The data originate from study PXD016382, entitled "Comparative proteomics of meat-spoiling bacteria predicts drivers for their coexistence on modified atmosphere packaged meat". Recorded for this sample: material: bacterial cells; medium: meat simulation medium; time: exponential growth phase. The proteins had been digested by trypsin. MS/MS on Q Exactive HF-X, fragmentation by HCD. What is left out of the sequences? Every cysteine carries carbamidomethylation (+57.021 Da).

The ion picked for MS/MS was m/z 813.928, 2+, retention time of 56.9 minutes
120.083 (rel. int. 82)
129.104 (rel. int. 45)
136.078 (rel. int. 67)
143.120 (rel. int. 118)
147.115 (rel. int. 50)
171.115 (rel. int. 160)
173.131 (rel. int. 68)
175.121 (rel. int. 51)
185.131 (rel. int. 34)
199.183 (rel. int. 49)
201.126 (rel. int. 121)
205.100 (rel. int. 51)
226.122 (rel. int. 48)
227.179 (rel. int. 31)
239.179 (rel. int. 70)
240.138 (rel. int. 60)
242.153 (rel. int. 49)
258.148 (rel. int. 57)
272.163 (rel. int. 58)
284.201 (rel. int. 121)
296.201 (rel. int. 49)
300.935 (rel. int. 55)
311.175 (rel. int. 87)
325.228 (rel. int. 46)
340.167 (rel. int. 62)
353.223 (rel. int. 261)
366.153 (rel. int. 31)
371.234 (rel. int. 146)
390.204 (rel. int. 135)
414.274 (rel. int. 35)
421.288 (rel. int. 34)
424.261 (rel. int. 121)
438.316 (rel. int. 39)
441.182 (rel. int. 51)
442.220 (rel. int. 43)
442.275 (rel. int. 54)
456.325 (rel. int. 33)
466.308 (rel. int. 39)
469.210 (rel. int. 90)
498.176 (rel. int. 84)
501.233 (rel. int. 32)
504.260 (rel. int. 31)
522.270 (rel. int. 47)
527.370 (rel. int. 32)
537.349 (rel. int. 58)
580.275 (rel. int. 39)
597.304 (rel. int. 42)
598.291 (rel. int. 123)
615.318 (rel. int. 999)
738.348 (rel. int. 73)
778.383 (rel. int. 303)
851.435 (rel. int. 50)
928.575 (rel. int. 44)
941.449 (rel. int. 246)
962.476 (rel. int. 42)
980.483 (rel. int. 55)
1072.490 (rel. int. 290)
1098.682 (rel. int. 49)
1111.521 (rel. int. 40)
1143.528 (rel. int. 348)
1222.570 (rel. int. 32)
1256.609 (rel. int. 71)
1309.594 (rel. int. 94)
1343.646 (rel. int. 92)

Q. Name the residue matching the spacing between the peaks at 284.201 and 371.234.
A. Here the gap is 87.033, a match for serine (S) with its residue mass of 87.032.

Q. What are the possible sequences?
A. GLLSLAMYYPQNEK
ID confidence: high

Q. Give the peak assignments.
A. y1-H2O = 129.104, Y immonium = 136.078, a2 = 143.120, y1 = 147.115, b2 = 171.115, int LS-CO = 173.131, int LA = 185.131, int LL-CO = 199.183, int LS = 201.126, int PQ = 226.122, int LL = 227.179, y2-H2O = 258.148, int SLA = 272.163, b3 = 284.201, int PQN = 340.167, b4-H2O = 353.223, int AMY = 366.153, b4 = 371.234, y3 = 390.204, b5-H2O = 466.308, int PQNE = 469.210, y4-NH3 = 501.233, b6-H2O = 537.349, y5-H2O = 597.304, y5-NH3 = 598.291, y5 = 615.318, y6 = 778.383, y7 = 941.449, y8 = 1072.490, y9 = 1143.528, y10 = 1256.609, y11 = 1343.646

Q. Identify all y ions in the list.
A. y1, y3, y5, y6, y7, y8, y9, y10 and y11.

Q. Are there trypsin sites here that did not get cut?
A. Count: 0.

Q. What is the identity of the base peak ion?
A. mz=615.318; ion=y5; description=the last 5 residues (PQNEK), charge 1+

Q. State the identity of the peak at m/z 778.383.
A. The annotation at m/z 778.383 is y6, which stands for the last 6 residues (YPQNEK), charge 1+.